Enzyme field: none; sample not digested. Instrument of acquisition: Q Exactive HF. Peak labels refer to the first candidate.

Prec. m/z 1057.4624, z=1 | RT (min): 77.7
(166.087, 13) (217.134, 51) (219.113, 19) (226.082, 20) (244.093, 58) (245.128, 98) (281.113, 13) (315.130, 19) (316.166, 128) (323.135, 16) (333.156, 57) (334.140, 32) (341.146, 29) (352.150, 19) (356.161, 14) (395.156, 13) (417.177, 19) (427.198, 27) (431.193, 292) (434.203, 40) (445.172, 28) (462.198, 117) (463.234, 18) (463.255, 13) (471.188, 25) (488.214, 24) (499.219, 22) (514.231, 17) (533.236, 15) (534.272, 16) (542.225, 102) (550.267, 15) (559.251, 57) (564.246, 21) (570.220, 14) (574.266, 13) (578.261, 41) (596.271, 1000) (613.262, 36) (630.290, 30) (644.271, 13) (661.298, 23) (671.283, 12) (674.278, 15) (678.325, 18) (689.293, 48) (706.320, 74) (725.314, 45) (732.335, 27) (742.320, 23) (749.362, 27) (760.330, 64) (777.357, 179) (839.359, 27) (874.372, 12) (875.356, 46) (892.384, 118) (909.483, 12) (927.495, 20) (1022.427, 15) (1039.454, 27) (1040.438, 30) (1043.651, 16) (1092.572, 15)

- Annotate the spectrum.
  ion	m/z
y1 +F	166.087
y2 +D	281.113
y3 +A	352.150
y4 +F	499.219
y5 +P	596.271
y6 +E	725.314
y7 +N	839.359
b2 +FA	219.113
b3 +N	333.156
b4 +E	462.198
b5 +P	559.251
b6 +F	706.320
b7 +A	777.357
b8 +D	892.384
y3-H2O	334.140
y5-H2O	578.261
b4-NH3	445.172
b5-NH3	542.225
b6-NH3	689.293
b7-NH3	760.330
b8-H2O	874.372
b8-NH3	875.356
a4	434.203
a6	678.325
a7	749.362
precursor-H2O	1039.454
precursor-NH3	1040.438
internal-PF-CO	217.134
internal-NE-H2O	226.082
internal-NE	244.093
internal-PF	245.128
internal-ANE	315.130
internal-PFA	316.166
internal-NEP-H2O	323.135
internal-NEP	341.146
internal-PFAD	431.193
internal-NEPF	488.214

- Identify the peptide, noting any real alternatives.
  FANEPFADF
Estimated confidence: 99%
Runners-up: none

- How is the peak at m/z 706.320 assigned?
  Assignment for m/z 706.320: b6, i.e. the first 6 residues (FANEPF), charge 1+.

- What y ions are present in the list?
  y1, y2, y3, y4, y5, y6 and y7.